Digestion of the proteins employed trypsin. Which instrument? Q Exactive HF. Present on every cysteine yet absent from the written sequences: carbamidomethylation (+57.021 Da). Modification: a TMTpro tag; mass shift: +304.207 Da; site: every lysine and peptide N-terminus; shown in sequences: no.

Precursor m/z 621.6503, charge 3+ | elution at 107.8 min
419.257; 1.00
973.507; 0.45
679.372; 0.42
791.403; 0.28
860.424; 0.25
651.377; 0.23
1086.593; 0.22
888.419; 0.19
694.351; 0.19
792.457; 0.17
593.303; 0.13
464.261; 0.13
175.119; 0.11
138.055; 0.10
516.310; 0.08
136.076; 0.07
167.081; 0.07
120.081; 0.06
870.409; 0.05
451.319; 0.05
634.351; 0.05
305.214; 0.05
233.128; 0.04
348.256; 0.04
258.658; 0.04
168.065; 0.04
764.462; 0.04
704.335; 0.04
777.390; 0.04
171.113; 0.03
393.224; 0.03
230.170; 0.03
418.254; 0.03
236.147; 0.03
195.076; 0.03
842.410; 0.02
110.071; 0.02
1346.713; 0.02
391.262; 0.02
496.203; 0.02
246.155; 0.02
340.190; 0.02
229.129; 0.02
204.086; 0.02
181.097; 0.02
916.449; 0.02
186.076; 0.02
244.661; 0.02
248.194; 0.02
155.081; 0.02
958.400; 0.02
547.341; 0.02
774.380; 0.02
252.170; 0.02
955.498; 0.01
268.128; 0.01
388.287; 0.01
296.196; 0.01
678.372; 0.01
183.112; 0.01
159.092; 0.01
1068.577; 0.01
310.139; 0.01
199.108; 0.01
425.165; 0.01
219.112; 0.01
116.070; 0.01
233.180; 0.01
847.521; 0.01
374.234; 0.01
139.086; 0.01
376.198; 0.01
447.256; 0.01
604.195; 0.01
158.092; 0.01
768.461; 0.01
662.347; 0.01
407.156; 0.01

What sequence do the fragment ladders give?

The precursor ion at m/z 621.6503 carries charge 3+, so its neutral mass is 1861.929 Da.

y series, C-terminal residue first, counted from water plus a proton (19.018):
y1 175.119: +156.101 = R
y2 246.155: +71.036 = A
y3 393.224: +147.069 = F
y4 464.261: +71.037 = A
y5 593.303: +129.042 = E
y6 694.351: +101.048 = T
y7 791.403: +97.052 = P
y8 958.400: +166.997 = S(+79.97)
From the final y ion to the full peptide (MH+): 904.54 = an open gap

b series read N-terminus first; origin at a proton (1.007):
b1 419.257: +418.250 = N with the terminal +304.21
b2 516.310: +97.053 = P
b3 679.372: +163.062 = Y
b4 792.457: +113.085 = L/I

The complement of y 958.400 lies 113.09 from b 792.457: L/I

Record: peptide NPYLLS(ph)PTEAFAR, matched; mass 1861.930 Da, calculated. The mass differences alone cannot distinguish L from I.

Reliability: secure
Identified fragments: 120.081 = imm F, 136.076 = imm Y, 158.092 = y_1-NH3, 171.113 = internal PT-CO, 175.119 = y_1, 181.097 = internal PT-H2O, 199.108 = internal PT, 219.112 = internal AF, 229.129 = y_2-NH3, 246.155 = y_2, 305.214 = whole tag, 376.198 = y_3-NH3, 391.262 = a_1, 393.224 = y_3, 419.257 = b_1, 464.261 = y_4, 516.310 = b_2, 593.303 = y_5, 651.377 = a_3, 662.347 = b_3-NH3, 679.372 = b_3, 694.351 = y_6, 764.462 = a_4, 774.380 = y_7-NH3, 791.403 = y_7, 792.457 = b_4, 860.424 = y_8-H3PO4, 958.400 = y_8, 973.507 = y_9-H3PO4, 1086.593 = y_10-H3PO4, 1346.713 = y_12-H3PO4